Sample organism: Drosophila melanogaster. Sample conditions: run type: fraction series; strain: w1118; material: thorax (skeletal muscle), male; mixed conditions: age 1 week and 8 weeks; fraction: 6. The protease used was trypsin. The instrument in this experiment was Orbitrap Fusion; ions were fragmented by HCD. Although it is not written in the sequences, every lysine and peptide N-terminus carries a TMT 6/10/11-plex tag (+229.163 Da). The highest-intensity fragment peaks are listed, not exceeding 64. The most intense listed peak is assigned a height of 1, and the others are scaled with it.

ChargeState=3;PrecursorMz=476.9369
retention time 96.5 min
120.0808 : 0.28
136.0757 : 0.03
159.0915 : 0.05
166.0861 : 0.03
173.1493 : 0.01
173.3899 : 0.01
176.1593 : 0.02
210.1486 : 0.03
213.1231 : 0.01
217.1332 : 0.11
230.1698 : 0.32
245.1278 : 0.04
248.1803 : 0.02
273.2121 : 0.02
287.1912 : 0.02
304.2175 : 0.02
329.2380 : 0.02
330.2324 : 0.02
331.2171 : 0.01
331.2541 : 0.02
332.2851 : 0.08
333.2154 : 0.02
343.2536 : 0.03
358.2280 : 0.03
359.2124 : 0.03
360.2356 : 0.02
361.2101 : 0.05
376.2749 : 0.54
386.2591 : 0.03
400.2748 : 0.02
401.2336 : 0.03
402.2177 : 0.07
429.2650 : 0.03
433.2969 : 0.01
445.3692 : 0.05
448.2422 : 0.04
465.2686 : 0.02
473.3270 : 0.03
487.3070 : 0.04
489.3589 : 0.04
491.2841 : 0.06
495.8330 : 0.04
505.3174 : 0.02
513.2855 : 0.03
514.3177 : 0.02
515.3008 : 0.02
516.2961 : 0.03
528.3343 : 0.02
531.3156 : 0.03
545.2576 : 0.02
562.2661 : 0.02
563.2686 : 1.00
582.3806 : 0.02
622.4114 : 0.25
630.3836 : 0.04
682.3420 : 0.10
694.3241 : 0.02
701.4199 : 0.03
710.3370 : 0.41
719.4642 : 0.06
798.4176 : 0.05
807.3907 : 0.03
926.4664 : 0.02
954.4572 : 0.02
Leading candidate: MSDFPFVK - 0.99
Mods: only the fixed ones; Formula: C62[13C]8H107N11[15N]2O16S; Monoisotopic mass: 1427.7889 Da; Precursor error: +0.0 ppm; Cleavages seen: 7 of 7; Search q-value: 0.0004; Protein's organism: Drosophila melanogaster; Observed mass: 1427.789 Da; Stretches of unproven order: none
What each peak is: imm F at 120.08, internal FP-CO at 217.13, whole tag at 230.17, internal FP at 245.13, a1 at 333.22, y4++ at 360.24, b1 at 361.21, y1 at 376.27, b2 at 448.24, y6++ at 491.28, b3-H2O at 545.26, b3 at 563.27, y3 at 622.41, a4 at 682.34, b4 at 710.34, y4 at 719.46, b5 at 807.39, a6 at 926.47, b6 at 954.46